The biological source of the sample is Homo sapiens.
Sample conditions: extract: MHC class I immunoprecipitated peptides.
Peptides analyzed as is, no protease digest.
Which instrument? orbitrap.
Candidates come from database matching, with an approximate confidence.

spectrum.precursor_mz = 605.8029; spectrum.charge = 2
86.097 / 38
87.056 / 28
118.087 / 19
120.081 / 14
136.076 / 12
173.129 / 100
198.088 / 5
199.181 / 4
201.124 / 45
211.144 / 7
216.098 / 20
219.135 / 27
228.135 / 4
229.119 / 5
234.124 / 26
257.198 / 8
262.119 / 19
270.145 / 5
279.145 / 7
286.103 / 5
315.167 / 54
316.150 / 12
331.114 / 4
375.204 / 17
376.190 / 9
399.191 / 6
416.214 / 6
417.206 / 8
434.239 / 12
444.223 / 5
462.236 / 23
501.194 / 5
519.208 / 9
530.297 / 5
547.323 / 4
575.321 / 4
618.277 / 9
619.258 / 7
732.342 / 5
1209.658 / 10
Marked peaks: y1 +V at 118.087; y2 +T at 219.135; b2 +SL at 201.124; b3 +N at 315.167; b4 +F at 462.236; b5 +I at 575.321; y3-17 at 316.150; y4-18 at 416.214; y6-18 at 618.277; y6-17 at 619.258; y7-17 at 732.342; b4-18 at 444.223; a2 at 173.129; a4 at 434.239; a5 at 547.323; int. TN-18 at 198.088; int. TN at 216.098; int. LN at 228.135; int. ID at 229.119; int. NF-28 at 234.124; int. NF at 262.119; int. LNF at 375.204; int. FID at 376.190; Imm-L/I at 86.097; Imm-N at 87.056; Imm-F at 120.081
Sequence: SLNFIDSTNTV (0.99)
PTMs: none
Error: +2.9 ppm
Bonds covered: 6 of 10
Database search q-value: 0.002
Organism: Homo sapiens